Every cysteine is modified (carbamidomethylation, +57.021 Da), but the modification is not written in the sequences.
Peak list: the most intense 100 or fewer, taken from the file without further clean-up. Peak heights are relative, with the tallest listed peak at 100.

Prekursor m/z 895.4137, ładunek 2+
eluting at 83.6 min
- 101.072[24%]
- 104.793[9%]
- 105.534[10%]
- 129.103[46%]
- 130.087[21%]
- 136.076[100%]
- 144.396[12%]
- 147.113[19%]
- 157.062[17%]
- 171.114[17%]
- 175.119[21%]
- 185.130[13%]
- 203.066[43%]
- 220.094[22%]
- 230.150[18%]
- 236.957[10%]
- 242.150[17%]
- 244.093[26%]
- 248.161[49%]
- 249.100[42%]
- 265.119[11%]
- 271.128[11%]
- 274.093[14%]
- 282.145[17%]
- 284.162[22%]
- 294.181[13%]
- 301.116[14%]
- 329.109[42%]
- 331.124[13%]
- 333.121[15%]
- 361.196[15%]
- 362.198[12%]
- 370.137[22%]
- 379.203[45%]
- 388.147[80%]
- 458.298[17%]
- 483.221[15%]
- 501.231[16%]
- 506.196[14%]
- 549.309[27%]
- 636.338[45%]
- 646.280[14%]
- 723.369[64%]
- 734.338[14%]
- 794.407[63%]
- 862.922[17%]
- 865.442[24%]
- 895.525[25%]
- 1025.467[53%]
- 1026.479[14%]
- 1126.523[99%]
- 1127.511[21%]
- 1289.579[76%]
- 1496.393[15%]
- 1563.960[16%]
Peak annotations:
  147.113 y(1) +K
  248.161 y(2) +T
  379.203 y(3) +M
  549.309 y(5) +GL
  636.338 y(6) +S
  723.369 y(7) +S
  794.407 y(8) +A
  865.442 y(9) +A
  1025.467 y(10) +C
  1126.523 y(11) +T
  1289.579 y(12) +Y
  203.066 b(2) +SD
  331.124 b(3) +Q
  388.147 b(4) +G
  501.231 b(5) +L
  129.103 y(1)-H2O
  130.087 y(1)-NH3
  230.150 y(2)-H2O
  361.196 y(3)-H2O
  370.137 b(4)-H2O
  483.221 b(5)-H2O
  646.280 b(6)-H2O
  171.114 internal-GL
  244.093 internal-DQ
  265.119 internal-YT
  301.116 internal-DQG
  333.121 internal-TCA
  101.072 imm(Q)
  136.076 imm(Y)
  1026.479 y(10) M+1
Peptide call: SDQGLYTCAASSGLMTK - confident, 99%
Mods: only the fixed ones | Formula: C73H120N20O28S2 | Calculated monoisotopic mass: 1788.8022 Da | Bonds covered: 14 of 16 | Source protein: Vascular endothelial growth factor receptor 2 (KDR, P35968) | Taxon: Homo sapiens

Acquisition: Sample: Homo sapiens. Sample details: strain: HUVEC (primary human umbilical vein endothelial cells); material: endothelial cells; extract: cytoplasmic protein fraction; treatment: untreated control; method: Q Exactive, data-dependent acquisition, label-free. The peptides result from digestion with trypsin. Frag. method: HCD.